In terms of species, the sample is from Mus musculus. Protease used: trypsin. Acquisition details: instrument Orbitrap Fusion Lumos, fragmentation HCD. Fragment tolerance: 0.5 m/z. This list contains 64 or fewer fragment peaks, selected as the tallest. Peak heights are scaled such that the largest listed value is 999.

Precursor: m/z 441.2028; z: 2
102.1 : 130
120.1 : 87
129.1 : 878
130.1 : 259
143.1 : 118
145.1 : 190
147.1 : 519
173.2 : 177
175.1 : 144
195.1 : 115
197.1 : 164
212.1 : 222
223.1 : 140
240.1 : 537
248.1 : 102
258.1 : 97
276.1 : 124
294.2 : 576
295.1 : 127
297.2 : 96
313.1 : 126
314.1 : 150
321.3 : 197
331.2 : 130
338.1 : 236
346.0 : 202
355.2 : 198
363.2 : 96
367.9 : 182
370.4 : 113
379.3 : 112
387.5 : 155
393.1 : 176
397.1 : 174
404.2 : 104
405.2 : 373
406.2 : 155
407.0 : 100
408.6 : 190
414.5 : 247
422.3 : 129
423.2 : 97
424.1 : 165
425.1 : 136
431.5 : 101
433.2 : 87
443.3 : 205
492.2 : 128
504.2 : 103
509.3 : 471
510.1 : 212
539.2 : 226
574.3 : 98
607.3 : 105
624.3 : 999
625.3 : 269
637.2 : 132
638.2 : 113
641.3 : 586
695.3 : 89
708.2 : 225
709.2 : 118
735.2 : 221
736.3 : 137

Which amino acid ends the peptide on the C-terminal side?
Lysine, i.e. K.

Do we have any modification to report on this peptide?
Nope.

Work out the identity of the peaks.
- y1, 147.1
- y2, 294.2
- y3, 422.3
- y4, 509.3
- y5, 624.3
- b2, 258.1
- b6, 735.2
- y1-H2O, 129.1
- y3-H2O, 404.2
- y3-NH3, 405.2
- y4-NH3, 492.2
- y5-NH3, 607.3
- b2-H2O, 240.1
- b3-H2O, 355.2
- a1, 102.1
- imm. F, 120.1
- y4 isotope, 510.1
- y5 isotope, 625.3
- b6 isotope, 736.3

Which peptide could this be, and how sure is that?
EQDSQFK, 99%

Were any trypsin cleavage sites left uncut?
Missed sites: 0.

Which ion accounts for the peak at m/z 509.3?
You are looking at y4 at m/z 509.3, which corresponds to the last 4 residues (SQFK), charge 1+.